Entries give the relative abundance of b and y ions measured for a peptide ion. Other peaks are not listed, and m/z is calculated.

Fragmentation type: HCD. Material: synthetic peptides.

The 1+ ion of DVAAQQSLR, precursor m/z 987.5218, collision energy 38
peak(175.119, 829) y1
peak(215.103, 683) b2
peak(286.140, 1000) b3
peak(288.203, 174) y2
peak(357.177, 411) b4
peak(485.235, 122) b5
peak(872.495, 512) y8

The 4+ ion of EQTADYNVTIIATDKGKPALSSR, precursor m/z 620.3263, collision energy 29
peak(258.108, 123) b2
peak(315.682, 154) y6(2+)
peak(410.898, 21) y12(3+)
peak(448.593, 58) y13(3+)
peak(462.267, 32) y4
peak(472.288, 100) y9(2+)
peak(486.288, 19) y14(3+)
peak(519.970, 72) y15(3+)
peak(529.801, 25) y10(2+)
peak(533.304, 31) y5
peak(545.220, 34) b5
peak(552.993, 36) y16(3+)
peak(580.325, 148) y11(2+)
peak(591.007, 31) y17(3+)
peak(615.844, 384) y12(2+)
peak(630.357, 304) y6
peak(645.362, 72) y18(3+)
peak(672.386, 830) y13(2+)
peak(683.704, 106) y19(3+)
peak(707.383, 72) y20(3+)
peak(708.284, 27) b6
peak(728.928, 406) y14(2+)
peak(741.066, 58) y21(3+)
peak(758.452, 34) y7
peak(779.452, 1000) y15(2+)
peak(815.473, 120) y8
peak(822.326, 66) b7
peak(828.986, 298) y16(2+)
peak(886.007, 272) y17(2+)
peak(921.395, 21) b8
peak(943.568, 45) y9
peak(967.539, 79) y18(2+)
peak(1025.052, 192) y19(2+)
peak(1058.595, 28) y10
peak(1159.643, 34) y11
peak(1230.680, 30) y12

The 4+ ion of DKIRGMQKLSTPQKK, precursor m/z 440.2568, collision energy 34
peak(147.113, 582) y1
peak(201.127, 185) y5(3+)
peak(244.129, 109) b2
peak(250.663, 415) y4(2+)
peak(257.161, 75) b4(2+)
peak(275.208, 307) y2
peak(285.672, 11) b5(2+)
peak(301.187, 61) y5(2+)
peak(344.703, 39) y6(2+)
peak(351.192, 57) b6(2+)
peak(357.213, 38) b3
peak(357.543, 191) b9(3+)
peak(386.553, 44) b10(3+)
peak(401.245, 77) y7(2+)
peak(403.266, 83) y3
peak(415.221, 126) b7(2+)
peak(420.236, 103) b11(3+)
peak(452.587, 17) b12(3+)
peak(465.293, 88) y8(2+)
peak(467.938, 59) y12(3+)
peak(479.269, 297) b8(2+)
peak(500.319, 1000) y4
peak(505.633, 352) y13(3+)
peak(513.314, 81) b4
peak(535.811, 182) b9(2+)
peak(537.971, 41) b14(3+)
peak(548.331, 129) y14(3+)
peak(570.336, 51) b5
peak(579.327, 63) b10(2+)
peak(601.367, 106) y5
peak(623.353, 29) y11(2+)
peak(629.850, 92) b11(2+)
peak(688.399, 281) y6
peak(701.376, 48) b6
peak(742.406, 17) b13(2+)
peak(801.483, 74) y7
peak(829.435, 147) b7

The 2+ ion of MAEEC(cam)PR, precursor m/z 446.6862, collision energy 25
peak(175.119, 101) y1
peak(203.085, 633) b2
peak(272.172, 157) y2
peak(332.127, 203) b3
peak(432.202, 177) y3
peak(561.245, 223) y4
peak(690.288, 1000) y5
peak(761.325, 962) y6